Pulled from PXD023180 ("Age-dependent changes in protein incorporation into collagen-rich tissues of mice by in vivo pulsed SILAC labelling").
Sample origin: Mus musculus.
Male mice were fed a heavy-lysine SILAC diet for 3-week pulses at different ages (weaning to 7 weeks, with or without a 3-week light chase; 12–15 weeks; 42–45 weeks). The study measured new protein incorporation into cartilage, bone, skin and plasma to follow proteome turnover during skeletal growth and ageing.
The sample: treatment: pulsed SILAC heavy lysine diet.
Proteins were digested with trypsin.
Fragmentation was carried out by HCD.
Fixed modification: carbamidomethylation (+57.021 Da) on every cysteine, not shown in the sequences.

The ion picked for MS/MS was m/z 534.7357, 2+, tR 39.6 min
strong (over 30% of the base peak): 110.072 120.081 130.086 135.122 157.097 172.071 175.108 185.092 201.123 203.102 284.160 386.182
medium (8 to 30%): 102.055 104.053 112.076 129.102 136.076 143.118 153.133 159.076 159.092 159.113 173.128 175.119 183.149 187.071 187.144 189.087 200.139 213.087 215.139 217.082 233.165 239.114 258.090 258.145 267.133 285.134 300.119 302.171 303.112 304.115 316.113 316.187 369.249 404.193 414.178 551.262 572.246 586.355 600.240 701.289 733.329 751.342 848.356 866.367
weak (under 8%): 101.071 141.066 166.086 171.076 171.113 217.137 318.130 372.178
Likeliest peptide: TTDAEFHTF
Est. probability: 99%
Elemental formula: C48H65N11O17
Error: +0.8 ppm
From protein: Prothrombin (F2, P19221)
Location: 312-320
Observed mass: 1067.457 Da
Specificity: one end was not made by the enzyme
Residues whose order the peaks leave open: A4-E5
Peak labels:
Imm-E: 102.055
Imm-H: 110.072
Imm-F: 120.081
y1: 166.086
a2: 175.108
b2-H2O: 185.092
b2: 203.102
y2: 267.133
b3-H2O: 300.119
int DAE: 316.113
b3: 318.130
y3-H2O: 386.182
y3: 404.193
int EFH: 414.178
y4: 551.262
y6-H2O: 733.329
y6: 751.342
y7-H2O: 848.356
y7: 866.367